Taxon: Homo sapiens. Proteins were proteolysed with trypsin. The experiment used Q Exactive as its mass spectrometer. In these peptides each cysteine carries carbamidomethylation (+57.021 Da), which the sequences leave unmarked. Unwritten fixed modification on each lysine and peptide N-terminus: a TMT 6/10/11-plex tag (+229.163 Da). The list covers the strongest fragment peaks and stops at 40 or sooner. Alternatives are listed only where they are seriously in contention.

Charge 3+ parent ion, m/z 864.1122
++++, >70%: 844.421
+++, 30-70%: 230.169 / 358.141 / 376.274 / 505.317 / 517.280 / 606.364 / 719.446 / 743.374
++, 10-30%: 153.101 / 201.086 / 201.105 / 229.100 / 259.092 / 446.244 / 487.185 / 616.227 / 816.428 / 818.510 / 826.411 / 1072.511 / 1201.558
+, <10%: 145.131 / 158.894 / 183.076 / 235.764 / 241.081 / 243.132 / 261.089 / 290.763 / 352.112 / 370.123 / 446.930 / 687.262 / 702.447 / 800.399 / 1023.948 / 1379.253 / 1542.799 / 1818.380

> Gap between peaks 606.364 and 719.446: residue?
Here the gap is 113.082, a match for leucine or isoleucine (L/I) with its residue mass of 113.084.

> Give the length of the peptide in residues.
Residue count: 19.

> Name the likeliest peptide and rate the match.
SEAPETPMEEEAELVLTEK (prob. 99%)

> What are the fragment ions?
376.274 y1
505.317 y2
606.364 y3
719.446 y4
818.510 y5
446.244 b2
517.280 b3
743.374 b5
844.421 b6
1072.511 b8
1201.558 b9
816.428 y12-H2O²⁺
826.411 b6-H2O
183.076 int. EA-H2O
201.086 int. EA
201.105 int. PM-CO
229.100 int. PM
241.081 int. EE-H2O
243.132 int. EL
259.092 int. EE
261.089 int. ME
358.141 int. PME
487.185 int. PMEE
616.227 int. PMEEE
687.262 int. PMEEEA
230.169 tag ion

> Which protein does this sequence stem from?
RRP12-like protein (RRP12, Q5JTH9), residues 72 to 90.

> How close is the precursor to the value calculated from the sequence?
The calculated m/z equals 864.1118; accordingly, the error equals +0.4 ppm.

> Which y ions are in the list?
y1, y2, y3, y4 and y5.

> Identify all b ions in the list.
b2, b3, b5, b6, b8 and b9.